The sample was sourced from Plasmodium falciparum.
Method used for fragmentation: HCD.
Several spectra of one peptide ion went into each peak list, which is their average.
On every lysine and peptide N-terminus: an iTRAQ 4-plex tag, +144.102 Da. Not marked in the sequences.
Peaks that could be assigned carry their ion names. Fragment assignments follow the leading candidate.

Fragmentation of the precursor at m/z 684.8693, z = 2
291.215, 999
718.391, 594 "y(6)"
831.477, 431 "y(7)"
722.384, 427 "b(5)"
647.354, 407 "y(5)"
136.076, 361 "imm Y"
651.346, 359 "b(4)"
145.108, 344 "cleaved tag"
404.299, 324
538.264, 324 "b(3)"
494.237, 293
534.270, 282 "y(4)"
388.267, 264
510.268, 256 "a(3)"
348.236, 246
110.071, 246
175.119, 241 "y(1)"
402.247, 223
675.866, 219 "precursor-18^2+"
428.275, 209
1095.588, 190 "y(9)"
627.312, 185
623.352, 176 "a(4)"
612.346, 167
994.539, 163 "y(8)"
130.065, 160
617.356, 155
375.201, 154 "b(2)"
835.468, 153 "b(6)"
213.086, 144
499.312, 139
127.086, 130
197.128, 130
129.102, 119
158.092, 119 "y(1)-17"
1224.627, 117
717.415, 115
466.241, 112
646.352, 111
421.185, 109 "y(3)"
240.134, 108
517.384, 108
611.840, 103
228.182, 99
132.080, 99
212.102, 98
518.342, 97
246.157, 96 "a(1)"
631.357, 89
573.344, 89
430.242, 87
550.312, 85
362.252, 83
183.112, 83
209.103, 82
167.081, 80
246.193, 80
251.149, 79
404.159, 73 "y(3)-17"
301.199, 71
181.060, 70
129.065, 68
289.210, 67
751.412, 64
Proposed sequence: ETYLAILMDR (prob. 99%)
Formula: C58[13C]3H101N14[15N]O18S
Calculated monoisotopic mass: 1367.7241 Da
Residues the ladder does not order: M8-D9